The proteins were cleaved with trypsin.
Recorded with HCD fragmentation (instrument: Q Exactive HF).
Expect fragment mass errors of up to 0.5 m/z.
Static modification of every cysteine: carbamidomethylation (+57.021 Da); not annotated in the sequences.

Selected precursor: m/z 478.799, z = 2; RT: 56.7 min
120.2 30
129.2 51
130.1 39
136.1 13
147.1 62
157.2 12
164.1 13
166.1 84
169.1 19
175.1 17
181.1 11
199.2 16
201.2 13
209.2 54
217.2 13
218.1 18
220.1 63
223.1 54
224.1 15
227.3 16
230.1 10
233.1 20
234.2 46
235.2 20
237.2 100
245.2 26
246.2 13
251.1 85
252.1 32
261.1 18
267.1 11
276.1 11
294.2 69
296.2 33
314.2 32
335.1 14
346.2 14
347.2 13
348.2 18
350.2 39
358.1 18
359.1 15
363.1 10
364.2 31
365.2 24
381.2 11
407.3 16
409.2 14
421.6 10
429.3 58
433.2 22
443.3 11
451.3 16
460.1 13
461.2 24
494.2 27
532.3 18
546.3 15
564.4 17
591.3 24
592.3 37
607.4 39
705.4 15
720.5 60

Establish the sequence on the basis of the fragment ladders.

The precursor has m/z 478.799 and charge 2+, which gives a neutral mass of 955.583 Da.

y series | from C-terminus | start H2O + H+ (19.018):
y1 147.1: +128.1 = K/Q
y2 294.2: +147.1 = F
y3 407.3: +113.1 = L/I
y4 494.2: +86.9 = S
y5 607.4: +113.2 = L/I
y6 720.5: +113.1 = L/I
Subtracting the last y ion from MH+: 236.1 = maybe H + V; order not shown

b series, reading in from the N-terminus, initial value a proton (1.007):
b2 237.2: +236.2 = maybe H + V; order not shown
b3 350.2: +113.0 = L/I

Together the steps give <gap 236.2>LLSLF(K/Q), with each open stretch written as its mass. I and L are not distinguished.

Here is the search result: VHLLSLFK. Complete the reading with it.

236.2 Da is VH, whose residues add up to 236.127.
Total: 955.585 Da calculated, 955.583 Da from the precursor.

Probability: 99%
Ion assignments: y1 (147.1), y2 (294.2), y3 (407.3), y4 (494.2), y5 (607.4), y6 (720.5), y7++ (429.3), b2 (237.2), b3 (350.2), y1-H2O (129.2), y2-H2O (276.1), b5-H2O (532.3), a2 (209.2), F immonium (120.2)